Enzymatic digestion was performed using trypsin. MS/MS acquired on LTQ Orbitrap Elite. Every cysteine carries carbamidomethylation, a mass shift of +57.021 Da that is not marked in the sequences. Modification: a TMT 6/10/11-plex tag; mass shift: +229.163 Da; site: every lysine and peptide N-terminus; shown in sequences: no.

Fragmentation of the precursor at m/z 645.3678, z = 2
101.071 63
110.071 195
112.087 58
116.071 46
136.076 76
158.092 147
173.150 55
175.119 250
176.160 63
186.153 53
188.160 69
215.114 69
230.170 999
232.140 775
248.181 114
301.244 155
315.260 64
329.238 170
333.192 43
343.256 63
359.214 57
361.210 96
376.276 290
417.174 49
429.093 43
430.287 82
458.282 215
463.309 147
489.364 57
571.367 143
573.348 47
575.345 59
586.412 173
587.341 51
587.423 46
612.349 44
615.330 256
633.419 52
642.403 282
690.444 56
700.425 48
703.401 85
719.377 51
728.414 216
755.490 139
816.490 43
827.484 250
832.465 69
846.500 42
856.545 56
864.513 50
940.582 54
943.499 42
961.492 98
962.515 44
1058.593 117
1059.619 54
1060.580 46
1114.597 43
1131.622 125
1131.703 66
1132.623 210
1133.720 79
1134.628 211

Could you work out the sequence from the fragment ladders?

Precursor m/z 645.3678, charge 2+, neutral mass 1288.721 Da.

Stepping through the y ions from the C-terminus, beginning from water plus a proton (19.018):
y1 175.119: +156.101 = R
y2 232.140: +57.021 = G
y 961.492: +729.352 = residues not identified by this step
Subtracting the last y ion from MH+: 328.24 = V with the terminal +229.16

b series, read from the N-terminus, beginning at a proton (1.007):
b1 329.238: +328.231 = V with the terminal +229.16
b2 458.282: +129.044 = E
b3 571.367: +113.085 = L/I
b4 642.403: +71.036 = A
b5 755.490: +113.087 = L/I
b 1058.593: +303.103 = residues not identified by this step
Between the last b ion and the whole peptide (MH+ - H2O): 213.12 = possibly G + R, or N + V (order not shown)

Combined: VELAL(303.103 Da)GR. These steps give only the mass of each gap. I and L are not distinguished.

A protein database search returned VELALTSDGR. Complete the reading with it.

- TSD: calculated 303.107, observed 303.103
Whole peptide: calculated 1288.719 Da, measured 1288.721.

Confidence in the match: 99%
Peaks accounted for:
112.087: Imm-R-NH3
158.092: y(1)-NH3
175.119: y(1)
215.114: y(2)-NH3
230.170: tag ion
232.140: y(2)
301.244: a(1)
329.238: b(1)
417.174: y(4)-NH3
430.287: a(2)
458.282: b(2)
571.367: b(3)
642.403: b(4)
755.490: b(5)
961.492: y(9)
1058.593: b(8)